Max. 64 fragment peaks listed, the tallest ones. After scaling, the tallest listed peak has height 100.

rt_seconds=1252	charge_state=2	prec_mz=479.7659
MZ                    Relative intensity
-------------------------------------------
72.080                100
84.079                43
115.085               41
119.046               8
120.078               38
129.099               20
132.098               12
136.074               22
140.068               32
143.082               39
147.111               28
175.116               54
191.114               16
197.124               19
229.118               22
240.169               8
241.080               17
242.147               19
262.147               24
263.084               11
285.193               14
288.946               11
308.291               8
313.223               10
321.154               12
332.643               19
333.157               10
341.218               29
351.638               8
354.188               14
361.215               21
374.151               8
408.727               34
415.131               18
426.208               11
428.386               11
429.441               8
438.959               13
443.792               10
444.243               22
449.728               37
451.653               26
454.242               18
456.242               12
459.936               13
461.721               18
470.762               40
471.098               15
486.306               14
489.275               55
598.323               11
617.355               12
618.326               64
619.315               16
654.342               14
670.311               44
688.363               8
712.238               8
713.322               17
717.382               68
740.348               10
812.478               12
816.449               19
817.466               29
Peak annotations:
* 72.08 = imm V
* 115.09 = a2+
* 143.08 = b2+
* 175.12 = y1+
* 242.15 = b3+
* 262.15 = y2+
* 313.22 = a4+
* 341.22 = b4+
* 361.22 = y3+
* 408.73 = y7++
* 444.24 = y8++
* 456.24 = int. VVEQ
* 470.76 = parent-H2O++
* 489.28 = y4+
* 598.32 = b6+
* 618.33 = y5+
* 717.38 = y6+
* 816.45 = y7+
Best match: AAVVEQVSR (confidence 90%)
Mods: none; Molecular formula: C40H71N13O14; Theoretical neutral mass: 957.5243 Da; Precursor mass error: -7.4 ppm; Explained intensity: 46%; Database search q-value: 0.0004; Precursor neutral mass: 957.517 Da

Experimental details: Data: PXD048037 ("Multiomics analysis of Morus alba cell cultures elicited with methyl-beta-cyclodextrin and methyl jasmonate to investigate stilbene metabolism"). The analysed material came from Morus alba. Conditions of this sample: material: suspension culture cells; extract: total protein, phenol extraction, tryptic digest. Digestion of the proteins employed trypsin. The fragmentation method was CID, and the measurements were made on 6550 iFunnel Q-TOF LC/MS.